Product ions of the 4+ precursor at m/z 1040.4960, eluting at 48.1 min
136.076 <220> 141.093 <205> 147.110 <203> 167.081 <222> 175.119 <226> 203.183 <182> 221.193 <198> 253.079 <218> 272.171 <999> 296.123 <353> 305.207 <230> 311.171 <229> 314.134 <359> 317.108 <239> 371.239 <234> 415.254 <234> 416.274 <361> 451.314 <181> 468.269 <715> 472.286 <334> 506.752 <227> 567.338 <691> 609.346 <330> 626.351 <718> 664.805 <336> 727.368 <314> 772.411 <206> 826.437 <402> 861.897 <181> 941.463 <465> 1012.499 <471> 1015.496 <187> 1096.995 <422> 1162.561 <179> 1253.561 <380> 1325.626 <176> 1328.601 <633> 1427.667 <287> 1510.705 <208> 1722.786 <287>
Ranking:
1. (+304.21)-YVC(+57.02)VDASGDGVLLPSEPVNC(+57.02)PDGQYFNEYHTVPR: very high, 99%
Error: +3.4 ppm | Intensity explained: 73% | Bonds covered: 21 of 33 | Protein: Chitin-binding type-2 domain-containing protein (C7M84_008580, A0A3R7PPG5) | Residues: 46-79 | Specificity: one end was not made by the enzyme
Labelled peaks:
136.076 → immonium Y
175.119 → y1
272.171 → y2
296.123 → PSE-H2O internal
311.171 → PVN internal
314.134 → PSE internal
317.108 → SGDG internal
371.239 → y3
468.269 → b1
472.286 → y4
567.338 → b2
609.346 → y5
727.368 → b3
772.411 → y6
826.437 → b4
861.897 → y14 2+
941.463 → b5
1012.499 → b6
1015.496 → y8
1096.995 → y18 2+
1162.561 → y9
1253.561 → y21 2+
1325.626 → y10
1328.601 → b10
1427.667 → b11
1510.705 → y12
1722.786 → y14

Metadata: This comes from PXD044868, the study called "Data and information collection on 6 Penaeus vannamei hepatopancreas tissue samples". The origin of the sample is Penaeus vannamei. Sample details: material: hepatopancreas; treatment: white spot syndrome virus infection; time: 12 h post infection. The proteins underwent trypsin digestion. Acquisition was done on Q Exactive HF.